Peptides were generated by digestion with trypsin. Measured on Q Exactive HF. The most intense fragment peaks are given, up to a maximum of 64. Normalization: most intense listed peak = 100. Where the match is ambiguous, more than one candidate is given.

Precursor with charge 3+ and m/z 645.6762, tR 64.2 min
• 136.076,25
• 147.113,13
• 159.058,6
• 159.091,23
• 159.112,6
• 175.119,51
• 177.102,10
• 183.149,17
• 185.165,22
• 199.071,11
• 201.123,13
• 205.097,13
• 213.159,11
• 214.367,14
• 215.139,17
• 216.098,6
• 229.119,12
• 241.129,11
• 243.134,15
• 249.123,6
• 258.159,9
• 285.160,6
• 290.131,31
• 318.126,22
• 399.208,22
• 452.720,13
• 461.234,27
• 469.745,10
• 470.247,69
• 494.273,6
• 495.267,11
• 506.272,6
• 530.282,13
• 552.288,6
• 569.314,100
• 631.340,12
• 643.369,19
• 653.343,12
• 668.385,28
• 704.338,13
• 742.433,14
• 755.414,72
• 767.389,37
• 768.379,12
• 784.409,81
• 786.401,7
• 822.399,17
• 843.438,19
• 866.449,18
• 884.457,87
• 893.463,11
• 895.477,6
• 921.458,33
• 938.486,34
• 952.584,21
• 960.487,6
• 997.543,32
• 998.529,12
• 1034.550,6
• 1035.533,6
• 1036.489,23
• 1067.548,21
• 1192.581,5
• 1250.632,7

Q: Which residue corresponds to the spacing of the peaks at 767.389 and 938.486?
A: The gap equals 171.097 and corresponds to lysine (K) with carbamylation, which has a residue mass of 171.101.

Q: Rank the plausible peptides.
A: TRFTFNK[+43.0058]LESVVASHR
Match probability: 0.90

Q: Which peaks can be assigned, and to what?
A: 175.119 [y1] | 215.139 [int LE-CO] | 241.129 [b2-NH3] | 243.134 [int LE] | 249.123 [int FT] | 258.159 [b2] | 285.160 [y5++] | 399.208 [y3] | 461.234 [b7-NH3++] | 469.745 [b7++] | 470.247 [y4] | 506.272 [b4] | 552.288 [y5-NH3] | 569.314 [y5] | 653.343 [b5] | 668.385 [y6] | 755.414 [y7] | 767.389 [b6] | 866.449 [y8-H2O] | 884.457 [y8] | 921.458 [b7-NH3] | 938.486 [b7] | 997.543 [y9] | 1034.550 [b8-NH3] | 1250.632 [b10-NH3]

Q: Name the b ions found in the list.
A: b2, b4, b5, b6 and b7.